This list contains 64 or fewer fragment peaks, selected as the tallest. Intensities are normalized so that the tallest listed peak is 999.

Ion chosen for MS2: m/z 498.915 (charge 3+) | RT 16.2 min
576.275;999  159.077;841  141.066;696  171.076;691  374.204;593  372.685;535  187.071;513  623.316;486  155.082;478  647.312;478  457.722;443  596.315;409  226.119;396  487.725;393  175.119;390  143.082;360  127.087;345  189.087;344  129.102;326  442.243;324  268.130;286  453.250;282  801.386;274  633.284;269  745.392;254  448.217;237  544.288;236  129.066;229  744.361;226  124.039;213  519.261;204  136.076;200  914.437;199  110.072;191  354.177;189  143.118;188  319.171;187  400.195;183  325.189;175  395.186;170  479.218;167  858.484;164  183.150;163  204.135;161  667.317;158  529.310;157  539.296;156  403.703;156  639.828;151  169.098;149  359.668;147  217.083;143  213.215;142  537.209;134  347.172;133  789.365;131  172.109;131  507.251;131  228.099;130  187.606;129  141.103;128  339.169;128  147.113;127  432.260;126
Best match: GAPGAVGAP(+15.99)GPAGATGDR
Confidence in the match: 0.90
Other contenders: none close
Modifications: oxidation on P9
Share of listed intensity explained: 32%
Bond coverage: 13 of 17
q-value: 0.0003
Protein's organism: Homo sapiens
Measured neutral mass: 1493.723 Da
Residues the ladder does not order: G1-A2, G4-A5, G7-A8, G16-D17
Explained peaks:
* 129.066 = b2
* 175.119 = y1
* 226.119 = b3
* 268.130 = internal-P(+15.99)GP
* 325.189 = internal-PGAV
* 339.169 = internal-AP(+15.99)GP
* 347.172 = y3
* 354.177 = b5
* 372.685 = y8^2+
* 448.217 = y4
* 453.250 = b6
* 457.722 = y10^2+
* 519.261 = y5
* 576.275 = y6
* 647.312 = y7
* 744.361 = y8
* 801.386 = y9
* 914.437 = y10

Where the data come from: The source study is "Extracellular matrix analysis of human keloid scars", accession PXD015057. Sampled organism(s): Homo sapiens. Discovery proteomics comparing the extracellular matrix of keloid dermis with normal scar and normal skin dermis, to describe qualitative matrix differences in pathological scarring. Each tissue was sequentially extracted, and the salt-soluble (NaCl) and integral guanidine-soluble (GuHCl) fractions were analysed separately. Sample details: material: dermis (de-epithelialized skin); extract: 4 M guanidine hydrochloride (integral ECM fraction). Protease for the digest: trypsin. Data were collected on Q Exactive.